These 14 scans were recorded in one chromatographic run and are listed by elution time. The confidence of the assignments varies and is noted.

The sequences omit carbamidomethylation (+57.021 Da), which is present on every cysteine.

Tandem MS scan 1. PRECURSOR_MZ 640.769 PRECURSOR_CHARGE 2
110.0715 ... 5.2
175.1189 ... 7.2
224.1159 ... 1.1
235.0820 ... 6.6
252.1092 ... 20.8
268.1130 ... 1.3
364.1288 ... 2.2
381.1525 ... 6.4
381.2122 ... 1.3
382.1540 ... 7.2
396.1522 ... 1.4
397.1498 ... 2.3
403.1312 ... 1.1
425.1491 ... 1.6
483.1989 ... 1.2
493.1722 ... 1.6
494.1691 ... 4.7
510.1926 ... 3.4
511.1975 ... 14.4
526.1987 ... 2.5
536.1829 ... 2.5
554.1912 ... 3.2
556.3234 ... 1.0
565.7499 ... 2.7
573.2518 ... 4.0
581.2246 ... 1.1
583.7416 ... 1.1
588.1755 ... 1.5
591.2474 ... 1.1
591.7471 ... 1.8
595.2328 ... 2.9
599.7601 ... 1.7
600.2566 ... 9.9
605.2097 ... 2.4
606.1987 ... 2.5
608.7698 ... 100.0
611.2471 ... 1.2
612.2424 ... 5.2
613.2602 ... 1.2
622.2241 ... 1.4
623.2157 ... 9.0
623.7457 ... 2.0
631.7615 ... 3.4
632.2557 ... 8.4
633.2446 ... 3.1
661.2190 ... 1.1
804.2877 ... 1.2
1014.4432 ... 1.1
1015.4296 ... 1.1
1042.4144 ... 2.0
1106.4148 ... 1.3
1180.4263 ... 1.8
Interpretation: NHEEEM[Oxidation]NALR plus a sodium ion in place of a proton (+21.982 Da), site not determined
Probability correct: 90%
Other contenders: none
Annotation: {"175.1189": "y1", "583.7416": "y9++", "252.1092": "b2", "381.1525": "b3", "510.1926": "b4", "661.2190": "b5", "1106.4148": "b9", "556.3234": "y5-CH4SO", "235.0820": "b2-NH3", "364.1288": "b3-NH3", "493.1722": "b4-NH3", "1042.4144": "b9-CH4SO", "224.1159": "a2", "608.7698": "prec-CH4SO++", "631.7615": "prec-H2O++", "632.2557": "prec-NH3++", "396.1522": "internal-HEE", "110.0715": "H immonium"}

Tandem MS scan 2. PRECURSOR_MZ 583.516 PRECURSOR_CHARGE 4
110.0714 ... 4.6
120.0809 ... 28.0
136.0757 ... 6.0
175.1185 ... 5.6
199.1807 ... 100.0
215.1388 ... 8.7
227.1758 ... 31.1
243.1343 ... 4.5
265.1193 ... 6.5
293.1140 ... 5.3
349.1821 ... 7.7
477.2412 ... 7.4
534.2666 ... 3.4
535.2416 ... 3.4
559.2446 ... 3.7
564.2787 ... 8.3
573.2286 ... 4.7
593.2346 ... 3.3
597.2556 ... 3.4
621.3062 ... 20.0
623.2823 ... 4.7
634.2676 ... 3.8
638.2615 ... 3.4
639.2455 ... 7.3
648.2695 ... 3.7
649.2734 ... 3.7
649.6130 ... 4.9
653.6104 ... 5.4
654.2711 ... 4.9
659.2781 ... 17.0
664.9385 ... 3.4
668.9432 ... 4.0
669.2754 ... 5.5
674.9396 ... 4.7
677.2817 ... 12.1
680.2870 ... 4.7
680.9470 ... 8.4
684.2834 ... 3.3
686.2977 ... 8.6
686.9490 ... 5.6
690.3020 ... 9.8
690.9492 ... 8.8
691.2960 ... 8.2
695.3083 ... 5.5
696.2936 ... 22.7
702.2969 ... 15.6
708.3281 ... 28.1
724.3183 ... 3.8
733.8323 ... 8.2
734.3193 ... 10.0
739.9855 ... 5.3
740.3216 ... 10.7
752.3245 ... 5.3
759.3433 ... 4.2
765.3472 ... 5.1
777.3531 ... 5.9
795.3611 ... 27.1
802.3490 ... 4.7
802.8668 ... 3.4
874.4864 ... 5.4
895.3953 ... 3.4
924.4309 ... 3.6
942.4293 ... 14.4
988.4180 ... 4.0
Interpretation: no reliable match

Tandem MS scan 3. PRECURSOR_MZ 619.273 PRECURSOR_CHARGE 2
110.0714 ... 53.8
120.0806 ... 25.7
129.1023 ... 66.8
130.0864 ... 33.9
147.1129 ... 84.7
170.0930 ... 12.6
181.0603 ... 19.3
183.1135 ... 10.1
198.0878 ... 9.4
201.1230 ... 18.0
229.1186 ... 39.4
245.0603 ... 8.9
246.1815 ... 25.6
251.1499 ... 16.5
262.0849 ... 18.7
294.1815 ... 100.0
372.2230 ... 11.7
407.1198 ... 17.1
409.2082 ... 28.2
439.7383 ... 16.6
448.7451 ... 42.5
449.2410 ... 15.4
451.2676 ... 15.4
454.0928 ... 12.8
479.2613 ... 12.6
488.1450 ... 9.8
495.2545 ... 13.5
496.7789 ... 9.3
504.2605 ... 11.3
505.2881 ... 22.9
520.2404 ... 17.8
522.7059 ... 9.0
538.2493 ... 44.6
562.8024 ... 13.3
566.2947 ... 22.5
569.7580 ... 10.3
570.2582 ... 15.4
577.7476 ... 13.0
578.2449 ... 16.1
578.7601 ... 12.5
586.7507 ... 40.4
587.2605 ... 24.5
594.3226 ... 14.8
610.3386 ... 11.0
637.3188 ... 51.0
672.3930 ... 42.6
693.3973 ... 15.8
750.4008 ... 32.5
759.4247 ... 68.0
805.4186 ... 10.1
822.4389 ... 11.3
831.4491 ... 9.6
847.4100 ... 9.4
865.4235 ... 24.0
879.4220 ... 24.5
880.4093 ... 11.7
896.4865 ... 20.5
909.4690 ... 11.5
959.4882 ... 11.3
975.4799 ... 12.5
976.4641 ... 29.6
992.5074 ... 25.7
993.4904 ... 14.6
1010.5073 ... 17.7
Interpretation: NM[Oxidation]E[Dehydrated]DLVEDFK
Probability correct: 65%
Other contenders: NM[Oxidation]ED[Dehydrated]LVEDFK (prob. 20%)
Annotation for the leading candidate: {"147.1129": "y1", "294.1815": "y2", "409.2082": "y3", "538.2493": "y4", "637.3188": "y5", "750.4008": "y6", "865.4235": "y7", "976.4641": "y8", "262.0849": "b2", "488.1450": "b4", "129.1023": "y1-H2O", "130.0864": "y1-NH3", "520.2404": "y4-H2O", "847.4100": "y7-H2O", "198.0878": "b2-CH4SO", "245.0603": "b2-NH3", "120.0806": "F immonium"}

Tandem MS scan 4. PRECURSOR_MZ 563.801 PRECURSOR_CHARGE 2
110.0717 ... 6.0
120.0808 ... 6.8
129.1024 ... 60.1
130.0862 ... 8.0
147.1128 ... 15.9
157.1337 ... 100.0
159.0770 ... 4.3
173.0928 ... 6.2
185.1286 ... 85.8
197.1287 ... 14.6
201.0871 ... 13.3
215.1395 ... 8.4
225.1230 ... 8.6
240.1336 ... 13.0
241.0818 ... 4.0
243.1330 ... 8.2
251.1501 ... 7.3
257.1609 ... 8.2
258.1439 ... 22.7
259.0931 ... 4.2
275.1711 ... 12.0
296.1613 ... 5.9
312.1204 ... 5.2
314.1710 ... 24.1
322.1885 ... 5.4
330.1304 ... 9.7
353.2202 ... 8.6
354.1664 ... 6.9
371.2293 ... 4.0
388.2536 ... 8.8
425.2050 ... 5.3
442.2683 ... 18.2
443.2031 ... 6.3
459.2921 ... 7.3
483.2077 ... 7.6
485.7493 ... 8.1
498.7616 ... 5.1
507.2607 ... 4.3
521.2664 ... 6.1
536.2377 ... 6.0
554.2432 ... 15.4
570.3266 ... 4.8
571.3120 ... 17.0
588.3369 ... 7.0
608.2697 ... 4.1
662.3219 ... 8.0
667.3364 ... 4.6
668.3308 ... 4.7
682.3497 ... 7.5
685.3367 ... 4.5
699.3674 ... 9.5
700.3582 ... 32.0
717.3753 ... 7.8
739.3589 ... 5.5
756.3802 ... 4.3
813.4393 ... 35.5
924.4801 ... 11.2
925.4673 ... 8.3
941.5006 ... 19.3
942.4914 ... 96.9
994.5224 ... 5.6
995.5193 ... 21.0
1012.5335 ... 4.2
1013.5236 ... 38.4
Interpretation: unidentified

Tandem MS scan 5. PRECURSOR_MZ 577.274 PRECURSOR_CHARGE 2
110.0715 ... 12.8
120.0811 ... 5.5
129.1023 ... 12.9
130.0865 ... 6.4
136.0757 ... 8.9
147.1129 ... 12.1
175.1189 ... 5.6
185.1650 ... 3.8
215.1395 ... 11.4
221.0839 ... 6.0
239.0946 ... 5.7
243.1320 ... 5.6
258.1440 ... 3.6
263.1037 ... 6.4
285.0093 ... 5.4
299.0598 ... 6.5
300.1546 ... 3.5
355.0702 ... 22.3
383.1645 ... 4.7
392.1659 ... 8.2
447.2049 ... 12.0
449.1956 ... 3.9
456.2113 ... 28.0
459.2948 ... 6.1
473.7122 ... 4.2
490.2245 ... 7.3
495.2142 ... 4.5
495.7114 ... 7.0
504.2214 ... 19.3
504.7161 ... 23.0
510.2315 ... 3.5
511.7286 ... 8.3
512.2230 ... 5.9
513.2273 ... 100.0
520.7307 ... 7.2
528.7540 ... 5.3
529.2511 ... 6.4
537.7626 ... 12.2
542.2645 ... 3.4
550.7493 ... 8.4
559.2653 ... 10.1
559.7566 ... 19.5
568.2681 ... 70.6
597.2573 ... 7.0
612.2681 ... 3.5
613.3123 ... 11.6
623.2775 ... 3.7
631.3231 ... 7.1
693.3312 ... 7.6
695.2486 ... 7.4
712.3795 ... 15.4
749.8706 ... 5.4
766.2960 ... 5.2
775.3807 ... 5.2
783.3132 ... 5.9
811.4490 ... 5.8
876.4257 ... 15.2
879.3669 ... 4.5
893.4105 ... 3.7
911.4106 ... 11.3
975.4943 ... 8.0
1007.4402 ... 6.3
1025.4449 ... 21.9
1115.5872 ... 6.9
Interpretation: LEGLEDALQK + a calcium ion in place of two protons (+37.947 Da) (site open)
Probability correct: 90%
Other contenders: none
Annotation: {"147.1129": "y1", "459.2948": "y4", "911.4106": "y8", "456.2113": "y8++", "520.7307": "y9++", "243.1320": "b2", "300.1546": "b3", "695.2486": "b6", "766.2960": "b7", "879.3669": "b8", "1007.4402": "b9", "129.1023": "y1-H2O", "130.0865": "y1-NH3", "258.1440": "y2-NH3", "893.4105": "y8-H2O", "447.2049": "y8-H2O++", "511.7286": "y9-H2O++", "512.2230": "y9-NH3++", "215.1395": "a2", "568.2681": "prec-H2O++"}

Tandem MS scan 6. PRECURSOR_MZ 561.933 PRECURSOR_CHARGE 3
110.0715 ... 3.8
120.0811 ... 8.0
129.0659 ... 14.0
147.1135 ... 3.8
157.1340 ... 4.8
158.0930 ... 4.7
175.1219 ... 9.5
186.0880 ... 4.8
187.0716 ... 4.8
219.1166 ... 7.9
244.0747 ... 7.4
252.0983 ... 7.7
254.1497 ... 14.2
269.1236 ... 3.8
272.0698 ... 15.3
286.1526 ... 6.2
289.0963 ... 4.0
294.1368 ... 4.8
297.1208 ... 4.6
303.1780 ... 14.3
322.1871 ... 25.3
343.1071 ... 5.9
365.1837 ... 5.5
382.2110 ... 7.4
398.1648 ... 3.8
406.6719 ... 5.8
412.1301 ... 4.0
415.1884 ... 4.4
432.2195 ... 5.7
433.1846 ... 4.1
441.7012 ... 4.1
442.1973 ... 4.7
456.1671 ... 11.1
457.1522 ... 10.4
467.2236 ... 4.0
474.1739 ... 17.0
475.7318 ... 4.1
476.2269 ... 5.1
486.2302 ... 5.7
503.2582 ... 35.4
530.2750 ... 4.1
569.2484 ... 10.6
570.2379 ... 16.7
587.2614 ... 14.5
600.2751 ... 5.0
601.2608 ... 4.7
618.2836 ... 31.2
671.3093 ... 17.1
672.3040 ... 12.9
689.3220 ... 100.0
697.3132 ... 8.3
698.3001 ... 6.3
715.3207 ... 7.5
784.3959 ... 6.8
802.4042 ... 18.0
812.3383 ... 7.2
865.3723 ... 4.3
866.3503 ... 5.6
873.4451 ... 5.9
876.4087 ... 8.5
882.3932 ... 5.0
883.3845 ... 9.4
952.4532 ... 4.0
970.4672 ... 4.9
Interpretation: not identified

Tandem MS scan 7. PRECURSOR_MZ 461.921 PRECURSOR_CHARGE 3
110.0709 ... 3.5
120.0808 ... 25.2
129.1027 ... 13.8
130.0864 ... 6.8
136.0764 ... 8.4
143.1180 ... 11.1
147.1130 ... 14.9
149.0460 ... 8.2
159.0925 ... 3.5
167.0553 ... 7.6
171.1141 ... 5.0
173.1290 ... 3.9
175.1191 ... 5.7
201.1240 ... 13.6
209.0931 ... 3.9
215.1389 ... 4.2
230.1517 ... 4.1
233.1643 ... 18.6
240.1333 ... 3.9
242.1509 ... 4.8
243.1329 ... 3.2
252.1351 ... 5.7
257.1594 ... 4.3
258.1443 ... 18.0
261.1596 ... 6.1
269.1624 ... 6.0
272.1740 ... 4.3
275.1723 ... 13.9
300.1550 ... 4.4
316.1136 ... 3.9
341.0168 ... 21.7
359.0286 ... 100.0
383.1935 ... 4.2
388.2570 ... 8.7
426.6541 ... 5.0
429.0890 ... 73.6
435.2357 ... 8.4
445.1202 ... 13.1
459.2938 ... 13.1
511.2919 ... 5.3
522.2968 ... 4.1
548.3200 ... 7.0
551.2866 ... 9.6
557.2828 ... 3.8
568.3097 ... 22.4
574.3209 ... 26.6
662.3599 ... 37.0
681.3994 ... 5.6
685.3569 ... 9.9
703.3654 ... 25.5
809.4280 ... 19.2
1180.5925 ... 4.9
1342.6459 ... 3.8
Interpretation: [Delta:H(2)C(2)]-NKLEGLEDALQK
Probability correct: 85%
Other contenders: none
Intensity explained: 33% | Bonds covered: 9 of 11
Annotation: {"147.1130": "y1", "275.1723": "y2", "388.2570": "y3", "459.2938": "y4", "230.1517": "y4++", "574.3209": "y5", "703.3654": "y6", "269.1624": "b2", "511.2919": "b4", "568.3097": "b5", "681.3994": "b6", "129.1027": "y1-H2O", "130.0864": "y1-NH3", "257.1594": "y2-H2O", "258.1443": "y2-NH3", "685.3569": "y6-H2O", "252.1351": "b2-NH3", "551.2866": "b5-NH3", "300.1550": "internal-LEG", "316.1136": "internal-EDA"}

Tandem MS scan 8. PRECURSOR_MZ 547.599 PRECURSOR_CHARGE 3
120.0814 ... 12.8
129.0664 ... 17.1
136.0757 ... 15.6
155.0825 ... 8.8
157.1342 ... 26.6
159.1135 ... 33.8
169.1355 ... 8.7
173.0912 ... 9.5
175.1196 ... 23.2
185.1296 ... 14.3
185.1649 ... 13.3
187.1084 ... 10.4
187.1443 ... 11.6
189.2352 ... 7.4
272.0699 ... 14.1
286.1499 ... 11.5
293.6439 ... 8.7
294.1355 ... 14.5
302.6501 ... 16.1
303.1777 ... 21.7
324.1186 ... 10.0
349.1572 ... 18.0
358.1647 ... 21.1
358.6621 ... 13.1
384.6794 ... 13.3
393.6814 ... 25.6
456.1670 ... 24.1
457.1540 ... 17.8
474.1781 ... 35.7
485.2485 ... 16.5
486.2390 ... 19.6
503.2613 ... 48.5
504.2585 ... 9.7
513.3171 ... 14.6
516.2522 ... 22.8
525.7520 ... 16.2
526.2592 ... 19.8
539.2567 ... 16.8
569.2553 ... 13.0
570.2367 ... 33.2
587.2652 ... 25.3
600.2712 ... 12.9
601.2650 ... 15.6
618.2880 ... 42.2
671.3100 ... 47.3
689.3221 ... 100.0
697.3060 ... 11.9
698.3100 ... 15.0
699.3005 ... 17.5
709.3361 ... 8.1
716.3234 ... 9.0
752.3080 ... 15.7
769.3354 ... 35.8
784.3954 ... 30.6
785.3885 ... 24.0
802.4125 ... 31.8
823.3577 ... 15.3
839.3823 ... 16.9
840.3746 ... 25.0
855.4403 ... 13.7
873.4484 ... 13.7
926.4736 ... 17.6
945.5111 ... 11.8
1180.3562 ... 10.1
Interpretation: no confident match

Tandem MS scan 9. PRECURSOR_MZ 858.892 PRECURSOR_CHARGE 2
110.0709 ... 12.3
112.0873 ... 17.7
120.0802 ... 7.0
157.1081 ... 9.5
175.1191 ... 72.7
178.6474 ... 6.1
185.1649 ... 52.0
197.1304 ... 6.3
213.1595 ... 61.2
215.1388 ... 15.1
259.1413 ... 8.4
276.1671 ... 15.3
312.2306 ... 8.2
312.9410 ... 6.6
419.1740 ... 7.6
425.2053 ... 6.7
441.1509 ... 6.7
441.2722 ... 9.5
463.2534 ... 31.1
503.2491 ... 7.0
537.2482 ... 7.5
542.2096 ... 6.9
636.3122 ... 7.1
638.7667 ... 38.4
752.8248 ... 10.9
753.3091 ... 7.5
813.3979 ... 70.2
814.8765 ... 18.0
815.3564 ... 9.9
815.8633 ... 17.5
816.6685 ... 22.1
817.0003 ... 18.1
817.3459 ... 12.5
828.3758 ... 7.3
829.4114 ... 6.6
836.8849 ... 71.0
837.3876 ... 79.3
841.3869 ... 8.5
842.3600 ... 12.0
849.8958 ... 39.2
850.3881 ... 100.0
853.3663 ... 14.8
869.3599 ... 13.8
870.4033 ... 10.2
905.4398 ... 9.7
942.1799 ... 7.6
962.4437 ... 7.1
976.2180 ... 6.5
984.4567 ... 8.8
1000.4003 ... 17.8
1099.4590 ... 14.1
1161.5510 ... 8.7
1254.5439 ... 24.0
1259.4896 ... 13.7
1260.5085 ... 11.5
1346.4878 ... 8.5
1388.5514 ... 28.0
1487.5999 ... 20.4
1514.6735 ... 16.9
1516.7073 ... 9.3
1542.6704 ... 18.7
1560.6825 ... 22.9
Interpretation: LVVECVMNNVTCTR plus a sodium ion in place of a proton (+21.982 Da), site not determined
Probability correct: 90%
Other contenders: none
Annotation: {"175.1191": "y1", "276.1671": "y2", "537.2482": "y4", "636.3122": "y5", "1254.5439": "y10", "752.8248": "y12++", "213.1595": "b2", "312.2306": "b3", "463.2534": "b4", "1542.6704": "b13", "157.1081": "y1-H2O", "259.1413": "y2-NH3", "419.1740": "y3-NH3", "1388.5514": "y11-NH3", "1487.5999": "y12-NH3", "185.1649": "a2", "1514.6735": "a13", "849.8958": "prec-H2O++", "850.3881": "prec-NH3++", "112.0873": "R-NH3 immonium"}

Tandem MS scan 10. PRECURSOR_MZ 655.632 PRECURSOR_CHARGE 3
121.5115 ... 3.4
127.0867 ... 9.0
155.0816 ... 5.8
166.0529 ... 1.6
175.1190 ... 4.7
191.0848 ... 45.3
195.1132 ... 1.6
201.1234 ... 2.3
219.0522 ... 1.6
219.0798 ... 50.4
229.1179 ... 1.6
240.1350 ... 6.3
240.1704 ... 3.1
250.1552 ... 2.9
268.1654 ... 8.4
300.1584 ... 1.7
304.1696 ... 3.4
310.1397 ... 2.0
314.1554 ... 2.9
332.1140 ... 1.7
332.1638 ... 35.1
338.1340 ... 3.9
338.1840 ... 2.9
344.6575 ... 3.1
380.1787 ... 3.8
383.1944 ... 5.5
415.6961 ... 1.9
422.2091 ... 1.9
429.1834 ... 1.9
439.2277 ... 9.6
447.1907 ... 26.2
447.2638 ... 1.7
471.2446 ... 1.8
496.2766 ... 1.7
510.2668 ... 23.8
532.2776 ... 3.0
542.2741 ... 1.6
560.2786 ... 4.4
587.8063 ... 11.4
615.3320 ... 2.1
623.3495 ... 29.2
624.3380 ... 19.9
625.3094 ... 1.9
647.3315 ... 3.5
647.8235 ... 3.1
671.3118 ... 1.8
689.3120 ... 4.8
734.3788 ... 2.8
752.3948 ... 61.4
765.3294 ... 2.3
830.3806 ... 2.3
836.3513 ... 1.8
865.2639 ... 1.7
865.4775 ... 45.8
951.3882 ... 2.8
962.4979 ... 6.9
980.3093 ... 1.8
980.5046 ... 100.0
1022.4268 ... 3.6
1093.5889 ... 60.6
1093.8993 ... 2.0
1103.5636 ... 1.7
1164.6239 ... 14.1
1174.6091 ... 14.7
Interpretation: QCASLQAAIADAEQRGEM[Oxidation]
Probability correct: 60%
Other contenders: none
Annotation: {"166.0529": "y1", "765.3294": "y6", "836.3513": "y7", "951.3882": "y8", "1022.4268": "y9", "830.3806": "b8"}

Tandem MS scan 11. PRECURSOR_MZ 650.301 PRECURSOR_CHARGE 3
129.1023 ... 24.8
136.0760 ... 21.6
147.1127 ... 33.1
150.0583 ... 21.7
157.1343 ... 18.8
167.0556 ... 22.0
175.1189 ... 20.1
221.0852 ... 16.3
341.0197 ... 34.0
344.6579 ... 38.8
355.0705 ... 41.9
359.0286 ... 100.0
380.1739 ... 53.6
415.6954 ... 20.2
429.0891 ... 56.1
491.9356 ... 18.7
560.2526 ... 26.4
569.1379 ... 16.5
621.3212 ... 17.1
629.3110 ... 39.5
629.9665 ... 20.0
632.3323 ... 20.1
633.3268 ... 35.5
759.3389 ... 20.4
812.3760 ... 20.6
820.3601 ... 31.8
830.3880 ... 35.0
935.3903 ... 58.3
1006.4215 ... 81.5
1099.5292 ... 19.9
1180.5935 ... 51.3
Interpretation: QCASLQAAIADAEQRGEM
Probability correct: 90%
Other contenders: none
Intensity explained: 29% | Bonds covered: 7 of 17
Annotation: {"150.0583": "y1", "820.3601": "y7", "935.3903": "y8", "1006.4215": "y9", "560.2526": "b5", "759.3389": "b7", "830.3880": "b8", "812.3760": "b8-H2O"}

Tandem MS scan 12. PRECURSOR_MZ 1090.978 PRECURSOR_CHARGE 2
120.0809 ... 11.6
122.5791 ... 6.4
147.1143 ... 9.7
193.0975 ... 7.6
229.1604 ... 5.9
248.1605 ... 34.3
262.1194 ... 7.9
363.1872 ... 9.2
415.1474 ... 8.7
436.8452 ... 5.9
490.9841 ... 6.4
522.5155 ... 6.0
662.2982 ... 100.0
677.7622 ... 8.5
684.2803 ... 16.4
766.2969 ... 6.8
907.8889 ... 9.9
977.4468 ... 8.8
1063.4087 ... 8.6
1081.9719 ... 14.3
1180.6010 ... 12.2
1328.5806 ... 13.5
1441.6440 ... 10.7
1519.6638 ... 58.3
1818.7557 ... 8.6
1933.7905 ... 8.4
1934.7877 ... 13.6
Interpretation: GYFNEELSEILSDPSDDTK with a sodium ion in place of a proton (+21.982 Da) (unlocalised)
Probability correct: 40%
Other contenders: none
Annotation: {"147.1143": "y1", "248.1605": "y2", "363.1872": "y3", "662.2982": "y6", "977.4468": "y9", "1328.5806": "y12", "1441.6440": "y13", "1519.6638": "b13", "1818.7557": "b16", "1933.7905": "b17", "193.0975": "a2", "1081.9719": "prec-H2O++", "262.1194": "internal-FN", "415.1474": "internal-DPSD", "120.0809": "F immonium", "1934.7877": "b17 13C"}

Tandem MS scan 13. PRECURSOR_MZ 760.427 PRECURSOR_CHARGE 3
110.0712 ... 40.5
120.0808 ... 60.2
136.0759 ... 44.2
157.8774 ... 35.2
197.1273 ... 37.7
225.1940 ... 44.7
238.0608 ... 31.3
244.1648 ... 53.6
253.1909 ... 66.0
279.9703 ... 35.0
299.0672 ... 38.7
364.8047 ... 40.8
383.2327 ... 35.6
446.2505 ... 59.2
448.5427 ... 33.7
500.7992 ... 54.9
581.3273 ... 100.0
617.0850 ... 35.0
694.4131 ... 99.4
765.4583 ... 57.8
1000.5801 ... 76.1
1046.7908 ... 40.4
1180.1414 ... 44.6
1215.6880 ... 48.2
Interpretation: [Delta:H(2)C(2)]-LLEAQIASGGVVDPVNSVFLPK
Probability correct: 35%
Other contenders: none
Annotation: {"244.1648": "y2", "1000.5801": "y9", "500.7992": "y9++", "253.1909": "b2", "581.3273": "b5", "694.4131": "b6", "765.4583": "b7", "225.1940": "a2", "197.1273": "internal-PV", "120.0808": "F immonium"}

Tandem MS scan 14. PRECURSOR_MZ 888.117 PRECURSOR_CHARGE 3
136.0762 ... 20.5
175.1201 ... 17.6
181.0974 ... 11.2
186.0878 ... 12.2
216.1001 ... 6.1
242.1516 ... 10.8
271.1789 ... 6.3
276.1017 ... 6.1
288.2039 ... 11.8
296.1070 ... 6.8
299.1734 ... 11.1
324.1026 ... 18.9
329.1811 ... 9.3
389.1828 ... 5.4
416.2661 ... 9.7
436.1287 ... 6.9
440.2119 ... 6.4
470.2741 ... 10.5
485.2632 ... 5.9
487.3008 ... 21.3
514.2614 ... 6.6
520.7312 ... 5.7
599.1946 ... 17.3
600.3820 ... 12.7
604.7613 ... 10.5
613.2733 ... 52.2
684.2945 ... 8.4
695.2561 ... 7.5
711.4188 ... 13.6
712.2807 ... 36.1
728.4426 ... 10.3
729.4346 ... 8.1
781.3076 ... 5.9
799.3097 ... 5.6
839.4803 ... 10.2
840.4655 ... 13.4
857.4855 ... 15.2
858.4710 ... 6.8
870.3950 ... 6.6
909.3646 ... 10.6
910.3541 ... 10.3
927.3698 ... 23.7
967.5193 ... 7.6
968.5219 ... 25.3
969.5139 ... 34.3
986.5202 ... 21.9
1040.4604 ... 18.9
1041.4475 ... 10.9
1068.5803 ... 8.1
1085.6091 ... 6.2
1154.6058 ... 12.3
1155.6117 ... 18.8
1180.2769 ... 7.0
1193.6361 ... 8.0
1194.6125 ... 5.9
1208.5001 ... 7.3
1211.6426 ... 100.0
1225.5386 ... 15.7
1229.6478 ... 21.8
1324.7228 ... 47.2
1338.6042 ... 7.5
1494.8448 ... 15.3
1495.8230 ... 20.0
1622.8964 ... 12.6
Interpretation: YCM[Oxidation]QLSQIQGLIGS[Dehydrated]VEEQLAQLR
Probability correct: 90%
Other contenders: none
Intensity explained: 77% | Bonds covered: 20 of 22
Annotation: {"175.1201": "y1", "288.2039": "y2", "416.2661": "y3", "487.3008": "y4", "600.3820": "y5", "728.4426": "y6", "857.4855": "y7", "986.5202": "y8", "1085.6091": "y9", "1154.6058": "y10", "1211.6426": "y11", "1324.7228": "y12", "1494.8448": "y14", "1622.8964": "y15", "324.1026": "b2", "599.1946": "b4", "712.2807": "b5", "799.3097": "b6", "927.3698": "b7", "1040.4604": "b8", "1225.5386": "b10", "1338.6042": "b11", "271.1789": "y2-NH3", "470.2741": "y4-NH3", "711.4188": "y6-NH3", "839.4803": "y7-H2O", "840.4655": "y7-NH3", "968.5219": "y8-H2O", "969.5139": "y8-NH3", "485.2632": "y8-NH3++", "1068.5803": "y9-NH3", "1193.6361": "y11-H2O", "1194.6125": "y11-NH3", "967.5193": "y18-NH3++", "695.2561": "b5-NH3", "781.3076": "b6-H2O", "909.3646": "b7-H2O", "910.3541": "b7-NH3", "1208.5001": "b10-NH3", "296.1070": "a2", "186.0878": "internal-QG", "216.1001": "internal-SQ", "242.1516": "internal-QL", "276.1017": "internal-M[Oxidation]Q", "299.1734": "internal-IQG", "329.1811": "internal-QLS", "136.0762": "Y immonium"}

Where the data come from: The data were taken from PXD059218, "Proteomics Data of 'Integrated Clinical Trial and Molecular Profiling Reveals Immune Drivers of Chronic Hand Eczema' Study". Biological source: Homo sapiens. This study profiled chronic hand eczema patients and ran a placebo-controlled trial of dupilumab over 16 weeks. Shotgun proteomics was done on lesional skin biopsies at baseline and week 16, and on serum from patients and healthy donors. Recorded for this sample: material: skin. The protein sample was treated with trypsin for digestion. Instrument = Orbitrap Exploris 480; fragmentation = HCD.